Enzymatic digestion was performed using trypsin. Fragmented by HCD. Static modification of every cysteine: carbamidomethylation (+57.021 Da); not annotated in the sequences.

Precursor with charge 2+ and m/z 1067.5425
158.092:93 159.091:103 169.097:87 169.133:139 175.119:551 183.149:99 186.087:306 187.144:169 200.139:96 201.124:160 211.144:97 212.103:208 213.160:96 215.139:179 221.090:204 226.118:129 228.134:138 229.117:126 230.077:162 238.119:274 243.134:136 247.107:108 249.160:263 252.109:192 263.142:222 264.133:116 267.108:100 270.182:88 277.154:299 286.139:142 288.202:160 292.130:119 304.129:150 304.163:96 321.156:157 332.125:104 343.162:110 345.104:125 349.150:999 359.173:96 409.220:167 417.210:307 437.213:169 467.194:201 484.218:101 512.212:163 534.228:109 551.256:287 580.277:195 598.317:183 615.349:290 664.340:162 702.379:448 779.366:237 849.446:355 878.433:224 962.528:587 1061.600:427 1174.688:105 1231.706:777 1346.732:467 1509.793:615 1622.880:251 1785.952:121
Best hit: YGQYLYDGLVLFSPTIER (99%)
Chemical formula: C101H148N22O29; Monoisotopic mass: 2133.0783 Da; Precursor mass error: -3.7 ppm; Explained intensity: 64%; Cleavages seen: 14 of 17; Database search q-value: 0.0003; Residues whose order the peaks leave open: Y1-G2, P14-I16
Explained peaks: y1-17 (158.092), y1 (175.119), internal GQ (186.087), internal TI-28 (187.144), internal LV (213.160), internal TI (215.139), b2 (221.090), internal IE (243.134), internal YL-28 (249.160), internal QY-28 (264.133), internal GLV (270.182), internal YL (277.154), internal DGL (286.139), internal QY (292.130), y2 (304.163), a3 (321.156), b3-17 (332.125), b3 (349.150), a4 (484.218), b4 (512.212), y5-17 (598.317), y5 (615.349), y6 (702.379), y7 (849.446), y8 (962.528), y9 (1061.600), y10 (1174.688), y11 (1231.706), y12 (1346.732), y13 (1509.793), y14 (1622.880), y15 (1785.952)